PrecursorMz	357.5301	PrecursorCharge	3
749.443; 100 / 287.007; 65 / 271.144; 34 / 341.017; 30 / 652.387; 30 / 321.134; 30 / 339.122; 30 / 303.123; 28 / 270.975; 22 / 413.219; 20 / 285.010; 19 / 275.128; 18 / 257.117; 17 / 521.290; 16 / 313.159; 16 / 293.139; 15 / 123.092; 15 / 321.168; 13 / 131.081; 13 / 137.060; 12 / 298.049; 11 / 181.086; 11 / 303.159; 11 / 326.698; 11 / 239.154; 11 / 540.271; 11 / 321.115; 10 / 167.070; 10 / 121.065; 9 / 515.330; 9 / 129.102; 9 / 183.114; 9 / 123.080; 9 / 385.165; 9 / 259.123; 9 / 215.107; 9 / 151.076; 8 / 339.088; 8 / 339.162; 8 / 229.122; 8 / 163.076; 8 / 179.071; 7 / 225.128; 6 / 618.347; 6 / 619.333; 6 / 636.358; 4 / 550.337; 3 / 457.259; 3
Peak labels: 515.330 = y4+; 652.387 = y5+; 326.698 = y5++; 749.443 = y6+; 413.219 = b7++; 131.081 = a2+; 618.347 = int. PHRLN
Ranking:
- SAYPHRLNL	confident
Modifications: none | Elemental formula: C48H75N15O13 | Monoisotopic mass: 1069.5669 Da | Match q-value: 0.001 | Species: Homo sapiens | Neutral mass: 1069.568 Da | Order not shown by the fragments: S1-Y3, R6-L7, N8-L9

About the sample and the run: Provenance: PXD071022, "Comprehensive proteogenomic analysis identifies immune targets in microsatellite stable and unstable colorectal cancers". The sample analysed here came from Homo sapiens. Recorded for this sample: material: primary tumor tissue (large intestine); clinical group: colorectal adenocarcinoma; extract: HLA class I peptides (W6/32 immunoprecipitation). Digestion protocol: none (no protease). Spectrometer: Orbitrap Ascend.